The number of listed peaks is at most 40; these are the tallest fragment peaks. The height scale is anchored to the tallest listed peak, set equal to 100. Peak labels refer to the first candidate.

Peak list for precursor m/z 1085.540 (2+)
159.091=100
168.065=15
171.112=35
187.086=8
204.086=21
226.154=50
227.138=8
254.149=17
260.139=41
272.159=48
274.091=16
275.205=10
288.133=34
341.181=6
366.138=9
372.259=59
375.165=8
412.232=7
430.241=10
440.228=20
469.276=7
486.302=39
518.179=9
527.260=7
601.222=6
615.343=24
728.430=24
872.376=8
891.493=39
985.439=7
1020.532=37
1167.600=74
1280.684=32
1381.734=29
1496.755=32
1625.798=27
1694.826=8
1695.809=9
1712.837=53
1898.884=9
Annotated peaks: W immonium at 159.091, b(2) at 171.112, PK internal at 226.154, b(3)-H2O at 254.149, TW-CO internal at 260.139, b(3) at 272.159, y(2) at 275.205, TW internal at 288.133, y(3) at 372.259, TWS internal at 375.165, b(4)-H2O at 440.228, y(4)-NH3 at 469.276, y(4) at 486.302, b(5)-H2O at 527.260, y(5) at 615.343, y(6) at 728.430, b(8)-H2O at 872.376, y(7) at 891.493, y(8) at 1020.532, y(9) at 1167.600, y(10) at 1280.684, y(11) at 1381.734, y(12) at 1496.755, y(13) at 1625.798, y(14)-H2O at 1694.826, y(14)-NH3 at 1695.809, y(14) at 1712.837
Likeliest peptide: GITWSEDTLFEYLENPKK
Est. probability: 0.99
Not ruled out: none
Mods: none
Protein: Mitochondrial cytochrome c (5564878, Q1HRI9)
Position in protein: 61-78
Protein's organism: Aedes aegypti
Neutral mass: 2169.065 Da
Order not shown by the fragments: G1-I2

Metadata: Species listed for the study: Aedes aegypti and Dengue virus. For digestion, trypsin was used.